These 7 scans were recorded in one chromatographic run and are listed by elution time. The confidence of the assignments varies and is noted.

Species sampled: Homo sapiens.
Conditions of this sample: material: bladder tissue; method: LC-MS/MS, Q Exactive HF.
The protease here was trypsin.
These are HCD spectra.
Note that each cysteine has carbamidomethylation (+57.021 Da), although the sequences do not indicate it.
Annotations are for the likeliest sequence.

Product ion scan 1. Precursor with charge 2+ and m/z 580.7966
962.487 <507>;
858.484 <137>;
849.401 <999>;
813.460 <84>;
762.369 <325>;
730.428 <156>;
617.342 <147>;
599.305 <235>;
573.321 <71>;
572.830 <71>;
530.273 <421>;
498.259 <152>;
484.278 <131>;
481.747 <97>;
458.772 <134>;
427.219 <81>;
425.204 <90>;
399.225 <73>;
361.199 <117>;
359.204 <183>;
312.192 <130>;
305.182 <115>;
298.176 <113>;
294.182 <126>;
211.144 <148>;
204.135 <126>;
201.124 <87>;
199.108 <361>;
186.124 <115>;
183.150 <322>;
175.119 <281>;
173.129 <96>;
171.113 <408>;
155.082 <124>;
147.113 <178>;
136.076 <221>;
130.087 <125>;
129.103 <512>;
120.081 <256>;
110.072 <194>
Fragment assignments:
y1: 175.119
y2: 361.199
y3: 498.259
y4: 599.305
y5: 762.369
y6: 849.401
y6++: 425.204
y7: 962.487
y7++: 481.747
y8++: 530.273
b2: 199.108
b3: 312.192
b4: 399.225
b3-H2O: 294.182
a2: 171.113
internal LS-CO: 173.129
internal PL-CO: 183.150
internal LS: 201.124
internal PL: 211.144
internal PLS: 298.176
immonium H: 110.072
immonium Y: 136.076
Proposed peptide: TPLSYTHWR
Estimated probability: 0.99
Molecular formula: C54H77N15O14
Monoisotopic mass: 1159.5774 Da

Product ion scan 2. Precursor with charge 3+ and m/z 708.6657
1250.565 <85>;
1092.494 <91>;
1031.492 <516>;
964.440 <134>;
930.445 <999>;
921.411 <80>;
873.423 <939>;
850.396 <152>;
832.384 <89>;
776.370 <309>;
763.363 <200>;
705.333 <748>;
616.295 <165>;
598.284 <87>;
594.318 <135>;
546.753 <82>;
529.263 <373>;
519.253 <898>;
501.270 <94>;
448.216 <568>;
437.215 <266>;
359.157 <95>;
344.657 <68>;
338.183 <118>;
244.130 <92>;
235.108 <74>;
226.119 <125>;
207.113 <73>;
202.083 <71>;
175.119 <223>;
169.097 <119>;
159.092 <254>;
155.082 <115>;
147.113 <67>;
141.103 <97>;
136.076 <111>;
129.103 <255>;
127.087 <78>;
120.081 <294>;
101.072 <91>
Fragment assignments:
y1: 175.119
y4: 448.216
y5: 519.253
y6: 705.333
y7: 776.370
y8: 873.423
y8++: 437.215
y9: 930.445
y10: 1031.492
b2: 244.130
b3: 359.157
b5: 529.263
b6: 616.295
b7: 763.363
b8: 850.396
b9: 964.440
b10: 1092.494
b10++: 546.753
b12: 1250.565
y6-NH3++: 344.657
b2-H2O: 226.119
b6-H2O: 598.284
b8-H2O: 832.384
a5: 501.270
internal GP-CO: 127.087
internal PA-CO: 141.103
internal GP: 155.082
internal PA: 169.097
internal SN: 202.083
internal SF-CO: 207.113
internal SF: 235.108
immonium Q: 101.072
immonium F: 120.081
immonium W: 159.092
Proposed peptide: KDDGISFSNQTGPAWAGSER picked at isotope +1
Estimated probability: 0.90
Molecular formula: C90H135N27O33
Monoisotopic mass: 2121.9716 Da

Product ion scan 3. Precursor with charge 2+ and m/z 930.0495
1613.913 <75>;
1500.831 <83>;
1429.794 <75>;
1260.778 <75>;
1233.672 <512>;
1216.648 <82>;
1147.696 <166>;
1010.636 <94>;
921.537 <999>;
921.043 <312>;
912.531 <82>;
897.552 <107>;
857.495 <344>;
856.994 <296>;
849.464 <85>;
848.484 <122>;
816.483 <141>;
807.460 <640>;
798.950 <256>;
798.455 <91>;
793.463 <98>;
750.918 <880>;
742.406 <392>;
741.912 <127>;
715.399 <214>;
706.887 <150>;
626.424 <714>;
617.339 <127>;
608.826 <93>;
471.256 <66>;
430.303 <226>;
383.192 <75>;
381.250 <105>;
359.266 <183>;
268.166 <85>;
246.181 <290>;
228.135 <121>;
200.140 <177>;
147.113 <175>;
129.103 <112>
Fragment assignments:
y1: 147.113
y2: 246.181
y3: 359.266
y4: 430.303
y6: 626.424
y8: 897.552
y9: 1010.636
y10: 1147.696
y11: 1260.778
y15++: 816.483
b2: 228.135
b5: 471.256
b8: 849.464
b11: 1233.672
b11++: 617.339
b13: 1429.794
b13++: 715.399
b14: 1500.831
b14++: 750.918
b15: 1613.913
b15++: 807.460
b16++: 856.994
y1-H2O: 129.103
b4-NH3: 383.192
b11-NH3: 1216.648
b11-NH3++: 608.826
b13-NH3++: 706.887
b14-H2O++: 741.912
b14-NH3++: 742.406
b15-H2O++: 798.455
b15-NH3++: 798.950
b16-NH3++: 848.484
a2: 200.140
p-H2O++: 921.043
p-NH3++: 921.537
internal PVA: 268.166
internal PVAI: 381.250
b16++ isotope: 857.495
Proposed peptide: QVTAAQLHLRDPVAIVK
Estimated probability: 0.99
Molecular formula: C83H143N25O23
Monoisotopic mass: 1858.0789 Da

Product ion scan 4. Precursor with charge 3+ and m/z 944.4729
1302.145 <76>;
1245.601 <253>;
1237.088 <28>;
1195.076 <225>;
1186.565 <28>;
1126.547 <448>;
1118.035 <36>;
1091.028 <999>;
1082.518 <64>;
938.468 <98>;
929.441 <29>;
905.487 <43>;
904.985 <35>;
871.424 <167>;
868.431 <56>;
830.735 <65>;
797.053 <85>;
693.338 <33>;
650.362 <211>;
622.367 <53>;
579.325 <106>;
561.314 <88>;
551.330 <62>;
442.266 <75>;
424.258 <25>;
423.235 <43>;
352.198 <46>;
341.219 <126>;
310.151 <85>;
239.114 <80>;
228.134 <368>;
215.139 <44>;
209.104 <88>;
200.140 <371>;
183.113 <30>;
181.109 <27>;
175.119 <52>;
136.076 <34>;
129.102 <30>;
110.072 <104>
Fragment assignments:
y1: 175.119
y10++: 693.338
y13++: 871.424
y17++: 1091.028
y18++: 1126.547
y19++: 1195.076
y20++: 1245.601
y20+++: 830.735
y21++: 1302.145
y21+++: 868.431
b2: 228.134
b3: 341.219
b4: 442.266
b5: 579.325
b6: 650.362
y17-NH3++: 1082.518
y18-NH3++: 1118.035
y20-NH3++: 1237.088
b4-H2O: 424.258
b5-H2O: 561.314
a2: 200.140
a5: 551.330
a6: 622.367
p-NH3+++: 938.468
internal HA-CO: 181.109
internal HA: 209.104
internal IT: 215.139
internal TH: 239.114
internal THA: 310.151
internal ITH: 352.198
internal ITHA: 423.235
immonium H: 110.072
immonium Y: 136.076
Proposed peptide: NIITHAPNLDNIELYWNSYNNRR picked at isotope +1
Estimated probability: 0.90
Molecular formula: C125H188N38O38
Monoisotopic mass: 2829.3947 Da

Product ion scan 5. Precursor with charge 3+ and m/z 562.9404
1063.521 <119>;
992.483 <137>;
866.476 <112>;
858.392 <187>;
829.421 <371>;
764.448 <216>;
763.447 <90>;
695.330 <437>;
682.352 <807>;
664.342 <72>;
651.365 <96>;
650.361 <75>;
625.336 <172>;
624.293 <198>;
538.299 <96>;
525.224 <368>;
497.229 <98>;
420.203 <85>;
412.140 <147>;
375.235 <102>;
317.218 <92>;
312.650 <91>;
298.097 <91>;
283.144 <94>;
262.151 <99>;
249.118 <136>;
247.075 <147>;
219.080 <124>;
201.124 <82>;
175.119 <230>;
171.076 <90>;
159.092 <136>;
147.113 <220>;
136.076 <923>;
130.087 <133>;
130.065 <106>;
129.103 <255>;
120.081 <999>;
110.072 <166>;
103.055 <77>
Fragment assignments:
y1: 175.119
y2: 262.151
y3: 375.235
y4: 538.299
y5: 625.336
y6: 682.352
y7: 829.421
y8: 992.483
y9: 1063.521
b2: 298.097
b3: 412.140
b4: 525.224
b5: 624.293
b5++: 312.650
b6: 695.330
b7: 858.392
y6-H2O: 664.342
a4: 497.229
internal LS: 201.124
immonium H: 110.072
immonium F: 120.081
immonium Y: 136.076
Proposed peptide: HCNIVAYFGSYLSR
Estimated probability: 0.99
Molecular formula: C76H111N21O21S
Monoisotopic mass: 1685.7984 Da

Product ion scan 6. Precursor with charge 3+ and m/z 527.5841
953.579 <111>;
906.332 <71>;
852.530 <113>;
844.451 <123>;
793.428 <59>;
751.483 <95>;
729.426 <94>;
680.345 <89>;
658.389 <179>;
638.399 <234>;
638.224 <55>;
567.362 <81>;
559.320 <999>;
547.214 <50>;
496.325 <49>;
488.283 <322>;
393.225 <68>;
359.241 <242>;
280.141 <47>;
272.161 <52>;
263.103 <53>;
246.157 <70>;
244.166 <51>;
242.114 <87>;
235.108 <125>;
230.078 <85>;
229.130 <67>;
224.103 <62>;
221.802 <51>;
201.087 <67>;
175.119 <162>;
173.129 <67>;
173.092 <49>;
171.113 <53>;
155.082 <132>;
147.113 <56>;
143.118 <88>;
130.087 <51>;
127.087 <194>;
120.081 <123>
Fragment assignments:
y1: 175.119
y2: 246.157
y3: 359.241
y4: 488.283
y5: 559.320
y6: 658.389
y7: 729.426
y8: 844.451
b2: 230.078
b5: 638.224
y2-NH3: 229.130
b8-NH3: 906.332
internal AV-CO: 143.118
internal AV: 171.113
internal AE-CO: 173.092
internal AE: 201.087
immonium F: 120.081
Proposed peptide: NN[Deamidated]TCFVDAVAELAR
Estimated probability: 0.65
Other candidates: N[Deamidated]NTCFVDAVAELAR 0.30
Probably co-isolated: GPSLTGLTTIAAHLVK [z=3] - y1 147.113, b2 155.082, b3 242.114, y4 496.325, y5 567.362, y6 638.399, y7 751.483, y8 852.530, y9 953.579

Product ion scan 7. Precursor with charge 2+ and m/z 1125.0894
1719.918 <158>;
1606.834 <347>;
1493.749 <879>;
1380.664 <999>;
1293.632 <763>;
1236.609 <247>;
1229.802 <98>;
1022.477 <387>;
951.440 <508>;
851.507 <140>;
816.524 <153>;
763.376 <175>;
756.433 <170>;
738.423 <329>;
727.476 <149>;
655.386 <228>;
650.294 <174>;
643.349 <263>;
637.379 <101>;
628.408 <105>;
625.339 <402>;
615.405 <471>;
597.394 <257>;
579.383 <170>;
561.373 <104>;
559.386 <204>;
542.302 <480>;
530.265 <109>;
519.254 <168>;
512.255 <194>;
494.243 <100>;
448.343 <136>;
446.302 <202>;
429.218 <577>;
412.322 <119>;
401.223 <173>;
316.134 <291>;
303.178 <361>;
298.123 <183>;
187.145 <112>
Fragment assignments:
y3: 303.178
y5: 519.254
y6: 650.294
y7: 763.376
y9: 951.440
y10: 1022.477
y12: 1236.609
y13: 1293.632
y14: 1380.664
y15: 1493.749
y16: 1606.834
y17: 1719.918
b5: 530.265
b6: 643.349
b7: 756.433
b5-H2O: 512.255
b6-H2O: 625.339
b7-H2O: 738.423
b8-H2O: 851.507
a2: 187.145
internal PSM-H2O: 298.123
internal PSM: 316.134
internal LPSM: 429.218
internal PSMLI: 542.302
internal PSMLIL: 655.386
Proposed peptide: TLPSMLILSGLTAGMLMTDAGR
Estimated probability: 0.99
Molecular formula: C96H169N25O30S3
Monoisotopic mass: 2248.1629 Da